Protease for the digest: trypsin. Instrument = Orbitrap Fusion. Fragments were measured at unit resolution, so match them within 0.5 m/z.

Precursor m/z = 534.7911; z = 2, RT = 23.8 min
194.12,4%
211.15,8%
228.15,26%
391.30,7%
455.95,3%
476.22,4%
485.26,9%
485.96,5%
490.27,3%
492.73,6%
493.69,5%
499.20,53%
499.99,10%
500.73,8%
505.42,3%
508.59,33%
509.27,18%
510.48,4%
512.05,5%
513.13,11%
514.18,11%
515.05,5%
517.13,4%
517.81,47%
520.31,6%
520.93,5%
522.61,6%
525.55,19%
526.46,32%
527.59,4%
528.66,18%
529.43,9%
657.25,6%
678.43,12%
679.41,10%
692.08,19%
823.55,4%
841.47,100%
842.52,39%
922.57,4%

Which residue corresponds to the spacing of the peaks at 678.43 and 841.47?
Measured gap 163.04 versus residue mass 163.06: a match to tyrosine (Y).

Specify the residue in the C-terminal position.
Lysine, i.e. K.

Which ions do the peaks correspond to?
mz,ion
211.15,b2-17
228.15,b2
391.30,b3
485.26,y8^2
490.27,y4
678.43,y6
841.47,y7
842.52,y7+i
922.57,b8

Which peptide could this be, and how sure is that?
{"VQYSTMIVK": 0.99}

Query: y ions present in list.
y4, y6, y7 and y8.

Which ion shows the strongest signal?
m/z: 841.47 | Ion: y7 | Description: the last 7 residues (YSTMIVK), charge 1+

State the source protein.
Glyoxalase/bleomycin resistance/dioxygenase family protein (B2M23_18515, A0AAC9QXI4), residues 10 to 18.